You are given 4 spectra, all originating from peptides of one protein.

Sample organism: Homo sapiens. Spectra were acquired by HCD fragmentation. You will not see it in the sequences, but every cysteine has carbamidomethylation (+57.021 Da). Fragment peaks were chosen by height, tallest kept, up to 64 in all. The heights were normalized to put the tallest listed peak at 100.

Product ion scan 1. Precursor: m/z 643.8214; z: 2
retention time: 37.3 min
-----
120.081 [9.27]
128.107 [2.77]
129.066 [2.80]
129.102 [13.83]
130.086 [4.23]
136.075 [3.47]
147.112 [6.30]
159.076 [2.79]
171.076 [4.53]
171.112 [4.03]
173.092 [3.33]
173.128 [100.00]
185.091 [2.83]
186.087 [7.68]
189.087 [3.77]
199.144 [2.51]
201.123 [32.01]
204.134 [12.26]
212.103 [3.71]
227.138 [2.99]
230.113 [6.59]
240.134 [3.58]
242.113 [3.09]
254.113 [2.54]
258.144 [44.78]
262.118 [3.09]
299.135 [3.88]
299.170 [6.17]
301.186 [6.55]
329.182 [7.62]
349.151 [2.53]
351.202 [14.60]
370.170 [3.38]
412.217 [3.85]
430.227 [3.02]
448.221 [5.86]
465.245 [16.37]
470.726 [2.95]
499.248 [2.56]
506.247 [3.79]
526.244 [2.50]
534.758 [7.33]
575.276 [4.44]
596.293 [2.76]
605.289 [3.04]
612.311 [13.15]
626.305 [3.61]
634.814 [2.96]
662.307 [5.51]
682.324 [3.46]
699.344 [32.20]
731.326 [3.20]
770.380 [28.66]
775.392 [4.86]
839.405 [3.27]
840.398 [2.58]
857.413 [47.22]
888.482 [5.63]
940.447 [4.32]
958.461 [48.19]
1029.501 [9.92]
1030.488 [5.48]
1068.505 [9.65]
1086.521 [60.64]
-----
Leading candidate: SLGATSASFNFGK - 99%
Annotated peaks:
* 147.112 = y1
* 204.134 = y2
* 351.202 = y3
* 465.245 = y4
* 612.311 = y5
* 699.344 = y6
* 770.380 = y7
* 857.413 = y8
* 958.461 = y9
* 1029.501 = y10
* 1086.521 = y11
* 201.123 = b2
* 258.144 = b3
* 329.182 = b4
* 430.227 = b5
* 129.102 = y1-H2O
* 130.086 = y1-NH3
* 448.221 = y4-NH3
* 682.324 = y6-NH3
* 839.405 = y8-H2O
* 940.447 = y9-H2O
* 470.726 = y9-H2O++
* 506.247 = y10-H2O++
* 1068.505 = y11-H2O
* 534.758 = y11-H2O++
* 240.134 = b3-H2O
* 412.217 = b5-H2O
* 499.248 = b6-H2O
* 173.128 = a2
* 301.186 = a4
* 634.814 = precursor-H2O++
* 129.066 = internal GA
* 159.076 = internal SA
* 171.076 = internal TS-H2O
* 171.112 = internal LG
* 173.092 = internal AT
* 189.087 = internal TS
* 212.103 = internal GAT-H2O
* 230.113 = internal GAT
* 262.118 = internal FN
* 349.151 = internal SFN
* 120.081 = immonium F

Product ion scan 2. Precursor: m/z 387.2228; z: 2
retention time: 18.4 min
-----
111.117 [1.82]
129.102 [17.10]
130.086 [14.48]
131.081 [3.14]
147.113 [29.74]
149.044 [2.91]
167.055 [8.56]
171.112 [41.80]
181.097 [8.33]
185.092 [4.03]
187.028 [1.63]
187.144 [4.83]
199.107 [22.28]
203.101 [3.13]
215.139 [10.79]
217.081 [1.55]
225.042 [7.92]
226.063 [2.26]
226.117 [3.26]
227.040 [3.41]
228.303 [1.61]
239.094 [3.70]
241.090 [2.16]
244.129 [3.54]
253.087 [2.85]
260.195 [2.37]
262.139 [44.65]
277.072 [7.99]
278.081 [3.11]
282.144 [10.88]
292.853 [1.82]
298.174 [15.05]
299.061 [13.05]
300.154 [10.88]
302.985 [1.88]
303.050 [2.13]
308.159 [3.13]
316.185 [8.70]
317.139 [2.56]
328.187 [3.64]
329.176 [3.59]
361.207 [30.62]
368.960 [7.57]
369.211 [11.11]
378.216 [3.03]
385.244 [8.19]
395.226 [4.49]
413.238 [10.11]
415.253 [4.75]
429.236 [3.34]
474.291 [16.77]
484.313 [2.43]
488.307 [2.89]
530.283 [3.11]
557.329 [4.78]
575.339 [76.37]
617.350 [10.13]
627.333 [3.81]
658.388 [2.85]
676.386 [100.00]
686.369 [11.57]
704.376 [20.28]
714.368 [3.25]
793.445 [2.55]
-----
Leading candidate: PTTLVDK - 99%
Annotated peaks:
* 147.113 = y1
* 262.139 = y2
* 361.207 = y3
* 474.291 = y4
* 575.339 = y5
* 676.386 = y6
* 199.107 = b2
* 300.154 = b3
* 413.238 = b4
* 627.333 = b6
* 129.102 = y1-H2O
* 130.086 = y1-NH3
* 244.129 = y2-H2O
* 557.329 = y5-H2O
* 181.097 = b2-H2O
* 282.144 = b3-H2O
* 395.226 = b4-H2O
* 171.112 = a2
* 385.244 = a4
* 378.216 = precursor-H2O++
* 185.092 = internal TT-H2O
* 187.144 = internal TL-CO
* 203.101 = internal TT
* 215.139 = internal TL
* 298.174 = internal TTL-H2O
* 316.185 = internal TTL
* 328.187 = internal LVD
* 415.253 = internal TTLV
* 429.236 = internal TLVD

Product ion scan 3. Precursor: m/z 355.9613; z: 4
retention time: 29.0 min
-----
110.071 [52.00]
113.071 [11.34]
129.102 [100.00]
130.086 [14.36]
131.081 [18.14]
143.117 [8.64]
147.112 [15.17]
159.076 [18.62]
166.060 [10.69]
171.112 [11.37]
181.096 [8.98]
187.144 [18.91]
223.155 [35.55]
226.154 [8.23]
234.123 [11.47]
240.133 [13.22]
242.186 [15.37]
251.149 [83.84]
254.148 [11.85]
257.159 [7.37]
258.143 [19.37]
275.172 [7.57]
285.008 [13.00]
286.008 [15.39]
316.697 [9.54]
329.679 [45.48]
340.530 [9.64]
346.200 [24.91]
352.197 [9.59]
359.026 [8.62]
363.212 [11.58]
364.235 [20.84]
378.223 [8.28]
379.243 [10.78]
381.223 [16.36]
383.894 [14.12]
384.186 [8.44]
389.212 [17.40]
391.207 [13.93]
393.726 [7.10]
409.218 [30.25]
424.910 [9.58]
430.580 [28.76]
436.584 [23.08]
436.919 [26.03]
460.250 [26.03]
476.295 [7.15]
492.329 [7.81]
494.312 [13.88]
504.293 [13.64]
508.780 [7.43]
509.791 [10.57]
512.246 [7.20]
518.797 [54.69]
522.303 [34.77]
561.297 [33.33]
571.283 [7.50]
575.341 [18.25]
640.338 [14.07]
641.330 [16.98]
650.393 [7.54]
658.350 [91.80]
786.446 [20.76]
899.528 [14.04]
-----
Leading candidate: IGTLHLKPTANQK - 99%
Annotated peaks:
* 147.112 = y1
* 275.172 = y2
* 389.212 = y3
* 460.250 = y4
* 561.297 = y5
* 658.350 = y6
* 329.679 = y6++
* 786.446 = y7
* 393.726 = y7++
* 899.528 = y8
* 518.797 = y9++
* 346.200 = y9+++
* 575.341 = y10++
* 383.894 = y10+++
* 436.584 = y12+++
* 171.112 = b2
* 522.303 = b5
* 129.102 = y1-H2O
* 130.086 = y1-NH3
* 257.159 = y2-H2O
* 258.143 = y2-NH3
* 640.338 = y6-H2O
* 509.791 = y9-H2O++
* 254.148 = b3-H2O
* 504.293 = b5-H2O
* 143.117 = a2
* 131.081 = internal GT-CO
* 159.076 = internal GT
* 223.155 = internal LH-CO
* 226.154 = internal KP
* 242.186 = internal LK
* 251.149 = internal LH
* 352.197 = internal TLH
* 364.235 = internal LHL
* 379.243 = internal HLK
* 384.186 = internal PTAN
* 409.218 = internal GTLH
* 476.295 = internal HLKP
* 492.329 = internal LHLK
* 512.246 = internal PTANQ
* 110.071 = immonium H
* 436.919 = y12+++ iso1

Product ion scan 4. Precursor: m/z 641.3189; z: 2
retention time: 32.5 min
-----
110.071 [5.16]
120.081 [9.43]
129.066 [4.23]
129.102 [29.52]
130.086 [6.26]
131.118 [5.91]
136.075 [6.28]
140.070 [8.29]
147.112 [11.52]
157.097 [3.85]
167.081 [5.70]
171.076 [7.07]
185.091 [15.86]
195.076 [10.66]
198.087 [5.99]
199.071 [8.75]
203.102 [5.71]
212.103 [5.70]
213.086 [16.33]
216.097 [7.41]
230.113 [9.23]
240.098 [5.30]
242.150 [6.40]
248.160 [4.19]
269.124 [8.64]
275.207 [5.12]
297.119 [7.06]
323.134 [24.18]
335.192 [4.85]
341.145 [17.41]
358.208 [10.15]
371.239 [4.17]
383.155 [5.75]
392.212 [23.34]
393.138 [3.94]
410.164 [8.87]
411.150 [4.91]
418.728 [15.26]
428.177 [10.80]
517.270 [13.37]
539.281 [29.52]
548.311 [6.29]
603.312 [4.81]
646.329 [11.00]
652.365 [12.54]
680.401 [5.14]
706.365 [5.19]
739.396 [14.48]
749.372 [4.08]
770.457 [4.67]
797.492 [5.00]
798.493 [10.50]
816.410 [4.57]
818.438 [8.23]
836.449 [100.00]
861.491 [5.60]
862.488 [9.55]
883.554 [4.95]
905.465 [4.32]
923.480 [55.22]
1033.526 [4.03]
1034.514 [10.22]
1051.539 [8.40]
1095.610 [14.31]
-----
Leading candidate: ETQSPSLFGSTK - 99%
Annotated peaks:
* 147.112 = y1
* 248.160 = y2
* 335.192 = y3
* 392.212 = y4
* 539.281 = y5
* 652.365 = y6
* 739.396 = y7
* 836.449 = y8
* 418.728 = y8++
* 923.480 = y9
* 1051.539 = y10
* 129.102 = y1-H2O
* 130.086 = y1-NH3
* 818.438 = y8-H2O
* 905.465 = y9-H2O
* 1033.526 = y10-H2O
* 1034.514 = y10-NH3
* 517.270 = y10-H2O++
* 213.086 = b2-H2O
* 341.145 = b3-H2O
* 428.177 = b4-H2O
* 203.102 = a2
* 157.097 = internal SP-CO
* 167.081 = internal SP-H2O
* 185.091 = internal SP
* 198.087 = internal QS-H2O
* 212.103 = internal TQ-H2O
* 216.097 = internal QS
* 230.113 = internal TQ
* 120.081 = immonium F

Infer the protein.
Nuclear pore complex protein Nup50 (NUP50, Q9UKX7).

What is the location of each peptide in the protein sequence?
PTTLVDK (121-127), ETQSPSLFGSTK (218-229), SLGATSASFNFGK (263-275), IGTLHLKPTANQK (378-390).

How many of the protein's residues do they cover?
The peptides include 45 of the 468 residues of the protein (10%).